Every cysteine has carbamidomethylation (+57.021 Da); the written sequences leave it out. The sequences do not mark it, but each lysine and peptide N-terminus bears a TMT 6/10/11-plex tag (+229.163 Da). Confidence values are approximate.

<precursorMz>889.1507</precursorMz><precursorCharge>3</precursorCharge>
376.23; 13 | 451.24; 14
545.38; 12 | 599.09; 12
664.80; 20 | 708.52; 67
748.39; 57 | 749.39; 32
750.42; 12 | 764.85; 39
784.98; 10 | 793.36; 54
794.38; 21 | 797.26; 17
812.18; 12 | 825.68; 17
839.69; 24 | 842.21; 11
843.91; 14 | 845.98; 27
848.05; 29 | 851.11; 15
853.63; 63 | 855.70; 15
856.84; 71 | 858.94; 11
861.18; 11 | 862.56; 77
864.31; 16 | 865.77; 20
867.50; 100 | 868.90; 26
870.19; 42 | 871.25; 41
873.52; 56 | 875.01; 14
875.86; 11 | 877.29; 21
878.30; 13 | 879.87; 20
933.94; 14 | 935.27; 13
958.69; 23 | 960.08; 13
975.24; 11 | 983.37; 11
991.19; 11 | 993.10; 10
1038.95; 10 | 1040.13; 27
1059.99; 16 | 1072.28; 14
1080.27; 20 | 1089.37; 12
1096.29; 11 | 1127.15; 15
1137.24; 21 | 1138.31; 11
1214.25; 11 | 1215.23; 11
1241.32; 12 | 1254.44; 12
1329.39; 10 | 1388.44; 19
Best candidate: SKTSLNPNDLGPLPPGWEER [0.90]
Calculated mass: 2664.4277 Da; Error: +1.0 ppm; Cleavages seen: 8 of 19; Protein match: E3 ubiquitin-protein ligase NEDD4-like (NEDD4L, Q96PU5); Protein's organism: Homo sapiens; Measured neutral mass: 2664.430 Da; Residues whose order the peaks leave open: S1-S4, P7-D9, P14-R20
Identified fragments: 862.56 b4, 708.52 b9++, 793.36 b11++, 870.19 y7, 764.85 b10++, 845.98 y15++, 1137.24 y10, 1080.27 y9, 1089.37 b6, 545.38 b6++, 842.21 b12++, 983.37 y8, 975.24 b5, 1138.31 y10 isotope

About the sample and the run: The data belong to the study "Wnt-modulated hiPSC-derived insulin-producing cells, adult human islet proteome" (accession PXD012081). Sampled organism(s): Homo sapiens. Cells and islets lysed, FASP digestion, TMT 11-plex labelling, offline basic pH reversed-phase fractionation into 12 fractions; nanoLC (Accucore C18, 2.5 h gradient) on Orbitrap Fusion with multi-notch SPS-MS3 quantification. Enzyme: trypsin. Acquired on Orbitrap Fusion with CID. The fragment scans are low resolution (about ±0.5 m/z).